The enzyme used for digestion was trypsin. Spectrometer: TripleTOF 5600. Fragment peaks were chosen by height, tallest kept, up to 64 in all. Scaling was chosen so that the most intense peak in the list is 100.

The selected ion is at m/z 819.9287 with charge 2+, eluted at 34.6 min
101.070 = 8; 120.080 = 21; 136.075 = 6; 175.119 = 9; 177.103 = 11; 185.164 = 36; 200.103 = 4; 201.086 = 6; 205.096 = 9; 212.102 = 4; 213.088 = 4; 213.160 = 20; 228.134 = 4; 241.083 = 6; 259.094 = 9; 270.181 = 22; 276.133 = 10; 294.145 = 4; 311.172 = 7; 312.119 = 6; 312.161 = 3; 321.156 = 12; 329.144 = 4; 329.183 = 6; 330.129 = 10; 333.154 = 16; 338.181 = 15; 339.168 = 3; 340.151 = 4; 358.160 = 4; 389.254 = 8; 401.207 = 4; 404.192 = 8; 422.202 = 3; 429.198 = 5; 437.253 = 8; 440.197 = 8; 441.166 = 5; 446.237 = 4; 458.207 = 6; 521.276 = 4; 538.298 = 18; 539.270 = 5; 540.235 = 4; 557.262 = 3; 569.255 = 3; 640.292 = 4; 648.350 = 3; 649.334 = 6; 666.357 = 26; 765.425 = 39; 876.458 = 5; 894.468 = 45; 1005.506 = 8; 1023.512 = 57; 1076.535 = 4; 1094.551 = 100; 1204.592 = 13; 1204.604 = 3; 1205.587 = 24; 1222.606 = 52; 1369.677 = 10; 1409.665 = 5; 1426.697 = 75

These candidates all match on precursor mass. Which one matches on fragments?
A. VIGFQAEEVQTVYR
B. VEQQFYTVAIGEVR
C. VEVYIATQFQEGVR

Answer: A
Matched ions (b and y): 14 for A, 1 for B and 1 for C.

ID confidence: secure, 99%
Explained peaks:
m/z 175.12: y(1)
m/z 338.18: y(2)
m/z 437.25: y(3)
m/z 538.30: y(4)
m/z 666.36: y(5)
m/z 765.43: y(6)
m/z 894.47: y(7)
m/z 1023.51: y(8)
m/z 1094.55: y(9)
m/z 1222.61: y(10)
m/z 1369.68: y(11)
m/z 1426.70: y(12)
m/z 213.16: b(2)
m/z 270.18: b(3)
m/z 321.16: y(2)-17
m/z 521.28: y(4)-17
m/z 648.35: y(5)-18
m/z 649.33: y(5)-17
m/z 876.46: y(7)-18
m/z 1005.51: y(8)-18
m/z 1076.54: y(9)-18
m/z 539.27: y(9)-17^2
m/z 1204.59: y(10)-18
m/z 1205.59: y(10)-17
m/z 1409.67: y(12)-17
m/z 185.16: a(2)
m/z 177.10: int(GF-28)
m/z 200.10: int(QA)
m/z 201.09: int(AE)
m/z 205.10: int(GF)
m/z 228.13: int(VQ)
m/z 241.08: int(EE-18)
m/z 259.09: int(EE)
m/z 276.13: int(FQ)
m/z 311.17: int(VQT-18)
m/z 312.12: int(AEE-18)
m/z 329.14: int(QAE)
m/z 329.18: int(VQT)
m/z 330.13: int(AEE)
m/z 333.15: int(GFQ)
m/z 340.15: int(EEV-18)
m/z 358.16: int(EEV)
m/z 404.19: int(GFQA)
m/z 429.20: int(AEEV)
m/z 446.24: int(IGFQ)
m/z 101.07: imm. Q
m/z 120.08: imm. F
m/z 136.08: imm. Y